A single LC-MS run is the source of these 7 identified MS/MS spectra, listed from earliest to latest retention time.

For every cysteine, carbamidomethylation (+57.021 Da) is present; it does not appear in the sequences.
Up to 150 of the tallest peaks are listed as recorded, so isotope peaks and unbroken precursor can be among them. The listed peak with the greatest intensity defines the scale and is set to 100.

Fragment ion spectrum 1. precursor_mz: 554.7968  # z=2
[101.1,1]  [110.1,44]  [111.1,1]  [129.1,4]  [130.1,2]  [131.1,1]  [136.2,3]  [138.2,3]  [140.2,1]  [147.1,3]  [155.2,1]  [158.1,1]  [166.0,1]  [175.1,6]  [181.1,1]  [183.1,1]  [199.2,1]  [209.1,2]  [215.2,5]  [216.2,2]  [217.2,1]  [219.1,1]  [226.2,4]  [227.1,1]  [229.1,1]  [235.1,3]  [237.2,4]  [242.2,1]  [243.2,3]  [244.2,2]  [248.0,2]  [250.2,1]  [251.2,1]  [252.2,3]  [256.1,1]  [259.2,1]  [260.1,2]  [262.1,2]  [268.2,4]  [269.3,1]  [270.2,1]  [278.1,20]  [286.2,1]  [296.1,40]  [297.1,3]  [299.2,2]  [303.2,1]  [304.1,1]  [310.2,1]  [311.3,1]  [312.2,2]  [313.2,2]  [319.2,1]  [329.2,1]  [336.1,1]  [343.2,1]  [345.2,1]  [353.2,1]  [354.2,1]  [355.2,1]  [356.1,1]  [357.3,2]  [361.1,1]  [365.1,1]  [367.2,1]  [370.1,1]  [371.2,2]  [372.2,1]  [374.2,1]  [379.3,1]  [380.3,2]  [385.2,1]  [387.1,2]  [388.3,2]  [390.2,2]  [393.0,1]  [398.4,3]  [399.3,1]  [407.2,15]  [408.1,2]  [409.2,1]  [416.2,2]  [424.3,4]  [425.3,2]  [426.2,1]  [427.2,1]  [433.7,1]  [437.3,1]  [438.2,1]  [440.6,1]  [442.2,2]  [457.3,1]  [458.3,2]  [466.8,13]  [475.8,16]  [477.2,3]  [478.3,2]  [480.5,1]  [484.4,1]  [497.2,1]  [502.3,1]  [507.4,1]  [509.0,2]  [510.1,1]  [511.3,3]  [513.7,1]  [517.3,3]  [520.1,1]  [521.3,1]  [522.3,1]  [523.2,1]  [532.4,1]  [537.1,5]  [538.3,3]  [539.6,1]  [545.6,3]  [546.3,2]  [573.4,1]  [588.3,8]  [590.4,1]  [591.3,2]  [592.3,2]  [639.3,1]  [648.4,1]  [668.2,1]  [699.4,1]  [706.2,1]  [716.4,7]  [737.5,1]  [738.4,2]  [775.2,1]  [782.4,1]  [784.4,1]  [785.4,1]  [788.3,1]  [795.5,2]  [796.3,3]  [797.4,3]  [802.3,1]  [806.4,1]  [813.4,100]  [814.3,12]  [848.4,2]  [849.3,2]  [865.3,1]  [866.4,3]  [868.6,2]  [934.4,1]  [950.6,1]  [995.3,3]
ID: SAHPQATLQR
Est. probability: 99%
Modified residues: none; Formula: C46H77N17O15; Calculated mass: 1107.5785 Da; Precursor neutral mass: 1107.579 Da
Peak identities: 110.1 imm(H); 175.1 y(1); 268.2 a(3); 278.1 b(3)-18; 296.1 b(3); 407.2 y(7)^2+; 466.8 y(8)-18^2+; 475.8 y(8)^2+; 511.3 y(9)^2+; 517.3 y(4); 588.3 y(5); 716.4 y(6); 796.3 y(7)-17; 813.4 y(7); 814.3 y(7) isotope

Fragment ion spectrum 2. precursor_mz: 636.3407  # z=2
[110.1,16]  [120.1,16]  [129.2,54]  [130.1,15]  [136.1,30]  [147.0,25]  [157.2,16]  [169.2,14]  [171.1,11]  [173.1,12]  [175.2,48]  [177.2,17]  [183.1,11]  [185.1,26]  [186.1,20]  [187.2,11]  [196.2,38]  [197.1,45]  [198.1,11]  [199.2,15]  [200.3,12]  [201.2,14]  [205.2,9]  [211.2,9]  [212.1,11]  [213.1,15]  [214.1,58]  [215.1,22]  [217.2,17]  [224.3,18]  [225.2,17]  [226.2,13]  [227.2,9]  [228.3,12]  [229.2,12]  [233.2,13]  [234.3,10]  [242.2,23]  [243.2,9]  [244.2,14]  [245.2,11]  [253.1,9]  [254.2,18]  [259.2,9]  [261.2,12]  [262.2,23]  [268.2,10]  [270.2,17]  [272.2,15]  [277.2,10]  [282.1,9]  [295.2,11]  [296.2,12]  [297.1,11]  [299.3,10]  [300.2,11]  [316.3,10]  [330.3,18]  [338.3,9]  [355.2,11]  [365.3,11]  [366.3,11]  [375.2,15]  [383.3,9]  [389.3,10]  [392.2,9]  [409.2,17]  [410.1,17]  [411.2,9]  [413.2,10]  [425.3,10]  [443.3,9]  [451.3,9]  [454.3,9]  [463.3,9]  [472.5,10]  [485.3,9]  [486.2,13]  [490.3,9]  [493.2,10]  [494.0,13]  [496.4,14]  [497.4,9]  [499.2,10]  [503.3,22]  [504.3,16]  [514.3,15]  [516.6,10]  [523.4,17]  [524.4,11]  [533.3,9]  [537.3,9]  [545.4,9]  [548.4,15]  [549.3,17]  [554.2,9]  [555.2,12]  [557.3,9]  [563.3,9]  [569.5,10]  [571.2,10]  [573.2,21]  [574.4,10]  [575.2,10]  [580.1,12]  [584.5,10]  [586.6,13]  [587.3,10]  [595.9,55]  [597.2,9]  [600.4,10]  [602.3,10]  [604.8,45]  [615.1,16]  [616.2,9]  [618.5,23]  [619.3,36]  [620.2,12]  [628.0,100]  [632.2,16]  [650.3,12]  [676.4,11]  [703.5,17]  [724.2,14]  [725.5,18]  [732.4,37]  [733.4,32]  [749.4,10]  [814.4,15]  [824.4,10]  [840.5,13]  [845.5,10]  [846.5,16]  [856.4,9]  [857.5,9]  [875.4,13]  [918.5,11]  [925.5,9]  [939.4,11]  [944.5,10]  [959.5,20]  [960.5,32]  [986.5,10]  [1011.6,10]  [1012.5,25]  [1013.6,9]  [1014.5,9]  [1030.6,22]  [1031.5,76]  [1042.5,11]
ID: QIANLNDQISR
Est. probability: 99%
Modified residues: none; Formula: C52H90N18O19; Calculated mass: 1270.6630 Da; Precursor neutral mass: 1270.667 Da
Peak identities: 175.2 y(1); 214.1 a(2); 242.2 b(2); 262.2 y(2); 375.2 y(3); 409.2 b(4)-18; 485.3 y(4)-18; 503.3 y(4); 618.5 y(5); 732.4 y(6); 845.5 y(7); 959.5 y(8); 1030.6 y(9)

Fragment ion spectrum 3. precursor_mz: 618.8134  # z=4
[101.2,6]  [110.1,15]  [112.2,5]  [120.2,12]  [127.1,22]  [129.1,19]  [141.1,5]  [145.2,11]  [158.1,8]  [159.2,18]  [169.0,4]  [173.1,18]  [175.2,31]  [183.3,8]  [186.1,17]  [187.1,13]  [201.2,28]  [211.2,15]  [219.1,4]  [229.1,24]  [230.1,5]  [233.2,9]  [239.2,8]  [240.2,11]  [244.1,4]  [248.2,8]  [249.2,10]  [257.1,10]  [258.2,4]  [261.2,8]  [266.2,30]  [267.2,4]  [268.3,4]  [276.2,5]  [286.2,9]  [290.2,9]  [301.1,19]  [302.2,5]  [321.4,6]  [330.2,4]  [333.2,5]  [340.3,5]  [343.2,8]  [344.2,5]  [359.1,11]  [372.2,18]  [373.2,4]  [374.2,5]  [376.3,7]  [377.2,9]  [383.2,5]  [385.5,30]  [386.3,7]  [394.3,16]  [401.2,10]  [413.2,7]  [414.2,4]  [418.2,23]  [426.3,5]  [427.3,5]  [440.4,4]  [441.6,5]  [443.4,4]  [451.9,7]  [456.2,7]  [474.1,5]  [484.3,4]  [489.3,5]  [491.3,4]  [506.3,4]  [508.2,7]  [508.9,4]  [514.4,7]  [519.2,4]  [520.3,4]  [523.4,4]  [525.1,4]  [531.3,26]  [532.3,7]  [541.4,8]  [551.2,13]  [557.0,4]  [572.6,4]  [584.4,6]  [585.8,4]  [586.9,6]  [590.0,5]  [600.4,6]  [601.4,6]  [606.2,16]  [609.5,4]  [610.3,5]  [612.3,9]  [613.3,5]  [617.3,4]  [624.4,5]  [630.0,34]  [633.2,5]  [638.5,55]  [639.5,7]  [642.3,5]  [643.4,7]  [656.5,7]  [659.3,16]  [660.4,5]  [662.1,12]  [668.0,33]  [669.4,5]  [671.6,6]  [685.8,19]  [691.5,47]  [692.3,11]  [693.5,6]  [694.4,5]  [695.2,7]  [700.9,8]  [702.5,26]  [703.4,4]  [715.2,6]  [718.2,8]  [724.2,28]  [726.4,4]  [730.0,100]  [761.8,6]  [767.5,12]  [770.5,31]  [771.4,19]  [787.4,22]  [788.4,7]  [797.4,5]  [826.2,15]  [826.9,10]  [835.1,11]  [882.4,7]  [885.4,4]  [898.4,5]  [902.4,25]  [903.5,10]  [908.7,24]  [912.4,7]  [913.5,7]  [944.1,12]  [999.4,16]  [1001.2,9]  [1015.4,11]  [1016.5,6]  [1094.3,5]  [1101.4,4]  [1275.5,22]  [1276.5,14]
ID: GDIDANAFQHKPYLDQQIKDR
Est. probability: 99%
Modified residues: none; Formula: C108H166N32O35; Calculated mass: 2471.2193 Da; Precursor neutral mass: 2471.224 Da
Peak identities: 110.1 imm(H); 120.2 imm(F); 173.1 b(2); 175.2 y(1); 266.2 y(4)^2+; 286.2 b(3); 290.2 y(2); 401.2 b(4) or y(3)-17; 418.2 y(3); 531.3 y(4); 532.3 y(4) isotope; 606.2 y(14)^3+; 630.0 y(15)^3+; 638.5 y(10)^2+; 659.3 y(5); 660.4 y(5) isotope; 668.0 y(16)^3+; 691.5 y(17)^3+; 702.5 y(11)^2+; 770.5 y(12)^2+; 787.4 y(6); 788.4 y(6) isotope; 835.1 y(13)^2+; 902.4 y(7); 903.5 y(7) isotope; 908.7 y(14)^2+; 944.1 y(15)^2+; 1001.2 y(16)^2+; 1015.4 y(8); 1016.5 y(8) isotope; 1275.5 y(10); 1276.5 y(10) isotope

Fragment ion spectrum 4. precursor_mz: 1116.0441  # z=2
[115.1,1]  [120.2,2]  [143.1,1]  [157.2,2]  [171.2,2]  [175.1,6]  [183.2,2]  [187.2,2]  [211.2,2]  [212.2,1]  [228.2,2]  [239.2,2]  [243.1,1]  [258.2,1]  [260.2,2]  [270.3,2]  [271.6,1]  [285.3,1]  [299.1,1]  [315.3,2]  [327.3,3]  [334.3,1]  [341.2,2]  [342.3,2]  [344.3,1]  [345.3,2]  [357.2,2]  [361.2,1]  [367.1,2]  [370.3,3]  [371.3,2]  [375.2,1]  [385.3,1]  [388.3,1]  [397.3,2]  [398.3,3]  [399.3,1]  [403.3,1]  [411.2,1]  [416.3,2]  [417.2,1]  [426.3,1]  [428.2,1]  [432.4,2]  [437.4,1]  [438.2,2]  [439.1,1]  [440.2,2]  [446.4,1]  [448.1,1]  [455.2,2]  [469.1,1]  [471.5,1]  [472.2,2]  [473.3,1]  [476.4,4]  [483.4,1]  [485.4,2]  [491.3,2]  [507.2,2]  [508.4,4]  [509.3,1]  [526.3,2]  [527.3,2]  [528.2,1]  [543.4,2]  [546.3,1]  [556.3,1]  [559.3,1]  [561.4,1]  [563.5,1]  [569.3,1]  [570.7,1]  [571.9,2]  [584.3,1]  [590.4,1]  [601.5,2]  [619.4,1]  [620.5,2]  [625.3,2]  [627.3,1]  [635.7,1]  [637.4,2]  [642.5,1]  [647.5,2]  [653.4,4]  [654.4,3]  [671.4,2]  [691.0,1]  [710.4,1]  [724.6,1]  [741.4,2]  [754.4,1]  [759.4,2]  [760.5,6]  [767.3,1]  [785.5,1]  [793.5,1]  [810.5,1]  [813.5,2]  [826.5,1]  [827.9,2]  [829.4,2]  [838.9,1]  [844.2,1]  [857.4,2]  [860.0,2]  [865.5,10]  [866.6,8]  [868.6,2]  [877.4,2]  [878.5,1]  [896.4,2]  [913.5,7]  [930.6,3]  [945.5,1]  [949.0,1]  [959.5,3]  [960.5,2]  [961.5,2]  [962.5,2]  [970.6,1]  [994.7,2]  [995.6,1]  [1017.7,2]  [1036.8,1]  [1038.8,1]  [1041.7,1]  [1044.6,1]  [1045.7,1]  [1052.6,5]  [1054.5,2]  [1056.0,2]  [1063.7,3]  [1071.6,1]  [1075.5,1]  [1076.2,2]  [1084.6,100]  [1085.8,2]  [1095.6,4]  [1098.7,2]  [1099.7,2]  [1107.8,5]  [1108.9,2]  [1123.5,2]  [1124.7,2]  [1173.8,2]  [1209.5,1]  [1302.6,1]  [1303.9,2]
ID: GIVGAVRPDEEM[Oxidation]PINEFGER
Est. probability: 90%
Modified residues: oxidation on M12; Formula: C95H151N27O33S; Calculated mass: 2230.0688 Da; Precursor neutral mass: 2230.074 Da
Peak identities: 175.1 y(1); 327.3 b(4); 370.3 a(5); 398.3 b(5); 508.4 y(4); 509.3 y(4) isotope; 637.4 y(5); 653.4 b(7); 865.5 b(9); 1095.6 a(11)

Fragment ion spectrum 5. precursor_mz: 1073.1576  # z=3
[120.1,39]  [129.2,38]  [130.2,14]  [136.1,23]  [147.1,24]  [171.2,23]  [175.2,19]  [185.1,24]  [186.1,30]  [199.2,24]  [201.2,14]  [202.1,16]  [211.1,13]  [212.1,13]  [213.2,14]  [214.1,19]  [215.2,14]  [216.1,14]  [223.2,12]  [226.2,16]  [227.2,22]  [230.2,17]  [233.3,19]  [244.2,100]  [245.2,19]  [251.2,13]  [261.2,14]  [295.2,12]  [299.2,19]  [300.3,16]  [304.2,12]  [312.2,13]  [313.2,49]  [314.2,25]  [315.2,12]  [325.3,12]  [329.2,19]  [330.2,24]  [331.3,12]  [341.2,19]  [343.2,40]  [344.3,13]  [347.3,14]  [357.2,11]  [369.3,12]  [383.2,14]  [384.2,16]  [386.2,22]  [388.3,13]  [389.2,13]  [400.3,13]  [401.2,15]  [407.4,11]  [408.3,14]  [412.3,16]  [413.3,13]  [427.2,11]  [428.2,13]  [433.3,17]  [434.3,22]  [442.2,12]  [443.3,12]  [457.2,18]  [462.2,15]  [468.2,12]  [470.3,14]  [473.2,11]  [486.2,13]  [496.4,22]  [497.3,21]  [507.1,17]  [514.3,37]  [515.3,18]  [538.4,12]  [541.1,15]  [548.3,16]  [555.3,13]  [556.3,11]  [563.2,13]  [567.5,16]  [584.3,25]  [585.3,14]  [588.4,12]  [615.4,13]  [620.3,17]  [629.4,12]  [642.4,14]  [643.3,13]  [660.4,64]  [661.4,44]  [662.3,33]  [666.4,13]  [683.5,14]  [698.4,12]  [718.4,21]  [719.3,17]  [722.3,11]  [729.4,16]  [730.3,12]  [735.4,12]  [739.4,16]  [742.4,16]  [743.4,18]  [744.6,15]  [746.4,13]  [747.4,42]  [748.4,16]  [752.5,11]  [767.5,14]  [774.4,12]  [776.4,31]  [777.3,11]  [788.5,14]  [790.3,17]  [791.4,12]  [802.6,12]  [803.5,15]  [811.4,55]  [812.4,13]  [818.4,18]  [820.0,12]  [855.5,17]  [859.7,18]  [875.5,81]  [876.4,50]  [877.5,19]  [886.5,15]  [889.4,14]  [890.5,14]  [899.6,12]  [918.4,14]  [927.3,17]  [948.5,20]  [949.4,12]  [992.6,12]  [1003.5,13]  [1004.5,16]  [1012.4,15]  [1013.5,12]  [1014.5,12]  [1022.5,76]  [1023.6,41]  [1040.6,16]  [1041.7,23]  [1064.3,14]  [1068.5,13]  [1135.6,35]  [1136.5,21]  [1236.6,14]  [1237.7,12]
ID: KSNPSPYM[Oxidation]FFM[Oxidation]QDNDFTLFGASPESSLK
Est. probability: 99%
Modified residues: oxidation on M8 and oxidation on M11; Formula: C144H209N33O47S2; Calculated mass: 3216.4420 Da; Precursor neutral mass: 3216.451 Da
Peak identities: 120.1 imm(F); 136.1 imm(Y); 147.1 y(1); 216.1 b(2); 312.2 b(3)-18; 313.2 b(3)-17; 329.2 y(3)-18; 330.2 b(3); 347.3 y(3); 427.2 b(4); 434.3 y(4); 514.3 b(5); 642.4 y(6)-18; 660.4 y(6); 729.4 y(7)-18; 747.4 y(7); 748.4 y(7) isotope; 774.4 b(7); 803.5 b(13)^2+; 818.4 y(8); 875.5 y(9); 876.4 y(9) isotope; 1022.5 y(10); 1023.6 y(10) isotope; 1068.5 b(9); 1135.6 y(11); 1136.5 y(11) isotope

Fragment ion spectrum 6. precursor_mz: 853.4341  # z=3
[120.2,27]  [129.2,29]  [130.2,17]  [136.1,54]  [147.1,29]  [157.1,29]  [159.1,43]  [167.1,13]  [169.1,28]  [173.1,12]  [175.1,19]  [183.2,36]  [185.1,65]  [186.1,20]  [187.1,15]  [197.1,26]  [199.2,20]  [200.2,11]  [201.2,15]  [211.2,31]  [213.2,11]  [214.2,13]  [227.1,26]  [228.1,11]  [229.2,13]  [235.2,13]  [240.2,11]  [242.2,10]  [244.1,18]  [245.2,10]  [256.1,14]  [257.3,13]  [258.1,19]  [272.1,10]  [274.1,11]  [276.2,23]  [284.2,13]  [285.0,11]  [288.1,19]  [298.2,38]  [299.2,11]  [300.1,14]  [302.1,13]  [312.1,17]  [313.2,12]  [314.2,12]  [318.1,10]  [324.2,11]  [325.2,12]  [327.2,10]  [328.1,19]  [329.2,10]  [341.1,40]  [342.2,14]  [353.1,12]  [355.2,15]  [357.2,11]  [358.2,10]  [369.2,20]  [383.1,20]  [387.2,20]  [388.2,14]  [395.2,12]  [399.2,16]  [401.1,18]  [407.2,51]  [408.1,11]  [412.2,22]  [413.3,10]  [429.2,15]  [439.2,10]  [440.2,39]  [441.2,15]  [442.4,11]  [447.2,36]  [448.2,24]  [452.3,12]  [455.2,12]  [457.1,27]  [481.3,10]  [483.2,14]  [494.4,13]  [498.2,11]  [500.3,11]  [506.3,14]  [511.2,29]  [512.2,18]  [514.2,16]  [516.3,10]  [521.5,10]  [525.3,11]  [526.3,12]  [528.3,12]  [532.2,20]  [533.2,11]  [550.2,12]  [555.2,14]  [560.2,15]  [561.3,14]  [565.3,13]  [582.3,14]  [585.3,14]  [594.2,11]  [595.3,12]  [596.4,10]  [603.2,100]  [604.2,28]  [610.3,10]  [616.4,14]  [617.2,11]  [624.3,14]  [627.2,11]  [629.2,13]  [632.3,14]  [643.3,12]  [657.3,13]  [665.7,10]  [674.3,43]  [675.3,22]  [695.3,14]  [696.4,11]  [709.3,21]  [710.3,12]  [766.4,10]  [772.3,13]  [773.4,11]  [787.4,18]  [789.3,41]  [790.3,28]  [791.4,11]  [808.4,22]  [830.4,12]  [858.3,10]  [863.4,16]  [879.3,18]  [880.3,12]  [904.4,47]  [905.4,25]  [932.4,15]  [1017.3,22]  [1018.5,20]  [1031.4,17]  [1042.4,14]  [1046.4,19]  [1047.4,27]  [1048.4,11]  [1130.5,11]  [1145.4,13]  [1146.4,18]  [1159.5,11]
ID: LAIAPENVAYVGDDLIDWPVMEK
Est. probability: 99%
Modified residues: none; Formula: C117H180N26O36S; Calculated mass: 2557.2774 Da; Precursor neutral mass: 2557.280 Da
Peak identities: 136.1 imm(Y); 147.1 y(1); 159.1 imm(W); 185.1 b(2); 258.1 y(2)-18; 298.2 b(3); 369.2 b(4); 407.2 y(3); 408.1 y(3) isotope; 440.2 b(9)^2+; 506.3 y(4); 585.3 y(5)-18; 595.3 b(6); 603.2 y(5); 604.2 y(5) isotope; 657.3 b(13)^2+; 709.3 b(7) or y(12)^2+; 789.3 y(6); 808.4 b(8); 904.4 y(7); 905.4 y(7) isotope; 1042.4 b(10); 1130.5 y(9)

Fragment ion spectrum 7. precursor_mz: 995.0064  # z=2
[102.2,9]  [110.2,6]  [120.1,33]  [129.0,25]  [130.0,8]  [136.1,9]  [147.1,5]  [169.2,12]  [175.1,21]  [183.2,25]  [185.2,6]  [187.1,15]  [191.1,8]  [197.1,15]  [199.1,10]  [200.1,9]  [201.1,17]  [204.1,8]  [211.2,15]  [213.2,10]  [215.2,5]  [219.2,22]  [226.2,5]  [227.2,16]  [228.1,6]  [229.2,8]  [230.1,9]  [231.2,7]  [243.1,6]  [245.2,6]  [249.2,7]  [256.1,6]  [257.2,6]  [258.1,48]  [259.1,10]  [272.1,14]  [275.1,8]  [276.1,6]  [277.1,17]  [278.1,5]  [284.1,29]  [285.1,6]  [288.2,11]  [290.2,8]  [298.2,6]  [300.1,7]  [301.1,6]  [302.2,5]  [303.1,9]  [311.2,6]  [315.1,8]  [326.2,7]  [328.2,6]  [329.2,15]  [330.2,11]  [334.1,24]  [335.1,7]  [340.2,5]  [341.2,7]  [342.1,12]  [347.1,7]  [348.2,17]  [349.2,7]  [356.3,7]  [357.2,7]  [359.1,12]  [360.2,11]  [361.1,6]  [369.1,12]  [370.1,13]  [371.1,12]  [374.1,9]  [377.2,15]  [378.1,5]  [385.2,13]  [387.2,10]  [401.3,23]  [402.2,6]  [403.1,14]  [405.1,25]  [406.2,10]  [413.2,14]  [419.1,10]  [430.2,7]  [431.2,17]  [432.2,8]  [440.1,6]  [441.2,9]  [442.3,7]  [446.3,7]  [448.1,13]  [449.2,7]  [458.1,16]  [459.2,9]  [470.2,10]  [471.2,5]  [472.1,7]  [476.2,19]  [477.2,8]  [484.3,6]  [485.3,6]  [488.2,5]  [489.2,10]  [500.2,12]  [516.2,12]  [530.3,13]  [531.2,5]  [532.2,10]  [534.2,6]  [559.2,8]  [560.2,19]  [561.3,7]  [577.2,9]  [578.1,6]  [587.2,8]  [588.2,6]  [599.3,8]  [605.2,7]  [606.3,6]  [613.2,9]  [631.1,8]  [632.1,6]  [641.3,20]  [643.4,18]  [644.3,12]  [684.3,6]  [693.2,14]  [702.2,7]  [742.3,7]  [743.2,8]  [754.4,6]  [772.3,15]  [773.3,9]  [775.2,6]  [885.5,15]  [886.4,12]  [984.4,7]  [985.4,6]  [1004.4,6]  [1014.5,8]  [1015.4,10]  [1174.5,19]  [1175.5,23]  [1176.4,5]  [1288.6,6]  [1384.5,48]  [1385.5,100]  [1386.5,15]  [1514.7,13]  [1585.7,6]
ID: AGEFAEPICELELELLR
Est. probability: 99%
Modified residues: only the fixed ones; Formula: C88H141N21O29S; Calculated mass: 1987.9925 Da; Precursor neutral mass: 1987.998 Da
Peak identities: 120.1 imm(F); 129.0 b(2); 175.1 y(1); 230.1 a(3); 258.1 b(3); 288.2 y(2); 377.2 a(4); 401.3 y(3); 402.2 y(3) isotope; 405.1 b(4); 448.1 a(5); 458.1 b(5)-18; 476.2 b(5); 530.3 y(4); 531.2 y(4) isotope; 577.2 a(6); 587.2 b(6)-18; 605.2 b(6); 643.4 y(5); 684.3 b(7)-18; 702.2 b(7); 754.4 y(6)-18; 772.3 y(6); 773.3 y(6) isotope; 885.5 y(7); 1014.5 y(8); 1174.5 y(9); 1384.5 y(11)

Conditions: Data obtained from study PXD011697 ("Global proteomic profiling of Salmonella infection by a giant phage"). Organism(s): Salmonella phage SPN3US. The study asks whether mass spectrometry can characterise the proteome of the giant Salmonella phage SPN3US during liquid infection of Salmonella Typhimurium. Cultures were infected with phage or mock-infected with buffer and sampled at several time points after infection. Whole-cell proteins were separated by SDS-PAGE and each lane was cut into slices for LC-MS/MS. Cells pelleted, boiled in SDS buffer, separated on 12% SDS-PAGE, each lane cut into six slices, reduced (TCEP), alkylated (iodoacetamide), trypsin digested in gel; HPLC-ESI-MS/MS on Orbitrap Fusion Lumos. Digestion: trypsin. Acquisition was done on Orbitrap Fusion Lumos. Fragment tolerance: 0.5 m/z.